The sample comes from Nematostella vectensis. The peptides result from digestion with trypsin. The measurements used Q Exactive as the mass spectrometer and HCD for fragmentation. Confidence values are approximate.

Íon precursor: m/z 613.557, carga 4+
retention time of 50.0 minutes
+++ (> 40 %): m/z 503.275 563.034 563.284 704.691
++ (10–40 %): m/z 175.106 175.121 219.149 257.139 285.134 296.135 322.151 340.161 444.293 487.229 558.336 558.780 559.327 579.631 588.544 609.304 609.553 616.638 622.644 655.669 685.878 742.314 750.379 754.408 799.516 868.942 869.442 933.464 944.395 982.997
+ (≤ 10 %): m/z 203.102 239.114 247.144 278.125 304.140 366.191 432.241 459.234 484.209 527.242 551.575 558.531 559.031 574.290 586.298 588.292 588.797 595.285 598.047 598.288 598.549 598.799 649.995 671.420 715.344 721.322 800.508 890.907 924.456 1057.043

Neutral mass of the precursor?
It comes to 2450.199 Da, via (m/z − 1.00728) × 4.

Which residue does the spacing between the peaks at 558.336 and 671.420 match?
The peaks are 113.084 apart, matching leucine or isoleucine (L/I) with residue mass 113.084.

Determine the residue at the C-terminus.
Residue: arginine (R).

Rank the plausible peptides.
1) TTHFVEGGDHGNREDKINGLVR | very strong, 99%

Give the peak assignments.
175.121 → y1
444.293 → y4
558.336 → y5
671.420 → y6
799.516 → y7
685.878 → y12^2
754.408 → y13^2
503.275 → y13^3
868.942 → y16^2
579.631 → y16^3
933.464 → y17^2
622.644 → y17^3
982.997 → y18^2
655.669 → y18^3
704.691 → y19^3
750.379 → y20^3
563.034 → y20^4
203.102 → b2
340.161 → b3
487.229 → b4
586.298 → b5
715.344 → b6
551.575 → b15^3
890.907 → b16^2
924.456 → y17-H2O^2
322.151 → b3-H2O
175.106 → a2
459.234 → a4
609.304 → p-NH3^4
219.149 → internal-FV-CO
239.114 → internal-TH
247.144 → internal-FV
257.139 → internal-HF-CO
285.134 → internal-HF
563.284 → y20^4 M+1
609.553 → p-NH3^4 M+1
869.442 → y16^2 M+1